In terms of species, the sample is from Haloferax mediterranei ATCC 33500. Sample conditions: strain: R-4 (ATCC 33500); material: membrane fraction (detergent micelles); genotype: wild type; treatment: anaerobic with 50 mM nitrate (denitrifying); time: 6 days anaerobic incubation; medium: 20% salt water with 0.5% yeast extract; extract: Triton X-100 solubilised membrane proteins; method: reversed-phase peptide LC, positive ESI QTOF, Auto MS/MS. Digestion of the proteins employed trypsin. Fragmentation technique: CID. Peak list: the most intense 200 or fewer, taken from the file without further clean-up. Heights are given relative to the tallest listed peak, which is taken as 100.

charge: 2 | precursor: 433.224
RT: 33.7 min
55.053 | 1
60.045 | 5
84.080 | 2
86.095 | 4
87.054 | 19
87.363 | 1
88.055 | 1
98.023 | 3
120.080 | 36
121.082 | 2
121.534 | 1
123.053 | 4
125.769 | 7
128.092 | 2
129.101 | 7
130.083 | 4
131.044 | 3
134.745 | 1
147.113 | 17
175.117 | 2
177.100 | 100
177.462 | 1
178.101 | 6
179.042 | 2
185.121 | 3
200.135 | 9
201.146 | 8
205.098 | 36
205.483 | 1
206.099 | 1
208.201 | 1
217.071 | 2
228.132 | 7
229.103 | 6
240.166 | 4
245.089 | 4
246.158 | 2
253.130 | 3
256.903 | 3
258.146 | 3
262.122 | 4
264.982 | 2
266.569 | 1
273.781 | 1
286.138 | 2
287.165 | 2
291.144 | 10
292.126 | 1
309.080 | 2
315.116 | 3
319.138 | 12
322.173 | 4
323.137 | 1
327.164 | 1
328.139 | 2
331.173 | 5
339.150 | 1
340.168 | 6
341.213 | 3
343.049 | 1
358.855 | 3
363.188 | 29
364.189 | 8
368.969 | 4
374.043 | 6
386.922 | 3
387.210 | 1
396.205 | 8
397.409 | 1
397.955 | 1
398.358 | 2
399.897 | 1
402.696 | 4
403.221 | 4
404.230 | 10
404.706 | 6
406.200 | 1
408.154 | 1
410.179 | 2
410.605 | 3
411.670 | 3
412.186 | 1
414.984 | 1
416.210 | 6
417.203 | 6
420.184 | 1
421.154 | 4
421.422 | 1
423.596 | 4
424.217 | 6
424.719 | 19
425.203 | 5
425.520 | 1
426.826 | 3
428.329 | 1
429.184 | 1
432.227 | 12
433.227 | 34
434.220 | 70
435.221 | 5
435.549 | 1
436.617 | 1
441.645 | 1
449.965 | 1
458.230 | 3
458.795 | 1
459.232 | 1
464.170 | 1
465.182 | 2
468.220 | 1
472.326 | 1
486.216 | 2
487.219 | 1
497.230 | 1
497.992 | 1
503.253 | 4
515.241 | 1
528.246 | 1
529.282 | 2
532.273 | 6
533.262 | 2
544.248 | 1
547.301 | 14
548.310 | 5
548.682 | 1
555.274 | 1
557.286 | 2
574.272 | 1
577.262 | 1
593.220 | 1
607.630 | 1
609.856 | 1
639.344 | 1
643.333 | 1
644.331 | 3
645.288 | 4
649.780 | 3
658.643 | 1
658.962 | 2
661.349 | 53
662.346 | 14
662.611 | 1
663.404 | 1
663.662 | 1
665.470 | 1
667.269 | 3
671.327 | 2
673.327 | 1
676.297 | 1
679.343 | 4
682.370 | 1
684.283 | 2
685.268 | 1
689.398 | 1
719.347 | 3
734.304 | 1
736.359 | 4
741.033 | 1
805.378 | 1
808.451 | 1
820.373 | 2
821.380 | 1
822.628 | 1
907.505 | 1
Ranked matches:
- GFNLASEK 90%
PTMs: none
Molecular formula: C38H60N10O13
Theoretical neutral mass: 864.4341 Da
Bonds covered: 5 of 7
Annotation: 147.11 y1, 363.19 y3, 547.30 y5, 661.35 y6, 331.17 y6^2+, 404.71 y7^2+, 205.10 b2, 319.14 b3, 503.25 b5, 719.35 b7, 129.10 y1-18, 258.15 y2-18, 416.21 y4-18, 417.20 y4-17, 643.33 y6-18, 644.33 y6-17, 322.17 y6-18^2+, 396.21 y7-17^2+, 177.10 a2, 291.14 a3, 424.22 precursor-18^2+, 424.72 precursor-17^2+, 228.13 NL internal, 60.05 imm. S, 84.08 imm. K-17, 86.10 imm. L/I, 87.05 imm. N, 120.08 imm. F, 206.10 b2 M+1, 364.19 y3 M+1, 662.35 y6 M+1